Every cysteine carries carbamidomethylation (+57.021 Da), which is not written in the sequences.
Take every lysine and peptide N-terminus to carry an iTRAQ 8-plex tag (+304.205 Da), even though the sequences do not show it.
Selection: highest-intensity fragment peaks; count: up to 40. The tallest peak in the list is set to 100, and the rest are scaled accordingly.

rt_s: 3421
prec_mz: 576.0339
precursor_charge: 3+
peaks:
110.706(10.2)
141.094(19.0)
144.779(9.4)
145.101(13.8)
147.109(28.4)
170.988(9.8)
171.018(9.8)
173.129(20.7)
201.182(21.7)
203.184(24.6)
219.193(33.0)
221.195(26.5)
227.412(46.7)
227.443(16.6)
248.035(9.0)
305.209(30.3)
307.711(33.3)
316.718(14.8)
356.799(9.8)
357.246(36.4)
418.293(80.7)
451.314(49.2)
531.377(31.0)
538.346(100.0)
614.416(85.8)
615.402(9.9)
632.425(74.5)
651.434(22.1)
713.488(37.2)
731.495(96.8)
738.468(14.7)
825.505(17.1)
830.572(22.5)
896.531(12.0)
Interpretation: ILTVVASSISK 99%
Modified residues: only the fixed ones
Theoretical neutral mass: 1725.0861 Da
Mass error: -3.6 ppm
Matched intensity: 63%
Observed mass: 1725.080 Da
Order not shown by the fragments: none
Ions assigned: 538.346 -> y2; 731.495 -> b4; 614.416 -> b3-18; 418.293 -> b1; 632.425 -> b3; 451.314 -> y1; 713.488 -> b4-18; 531.377 -> b2; 305.209 -> whole tag; 830.572 -> b5; 651.434 -> y3; 825.505 -> y5; 738.468 -> y4; 896.531 -> y6

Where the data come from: In terms of species, the sample is from Capra hircus. The sample: strain: Anhui white goat; material: ovary; itraq mix: prepubertal and pubertal ovaries. Proteins were cut into peptides with trypsin. MS instrument: Q Exactive HF.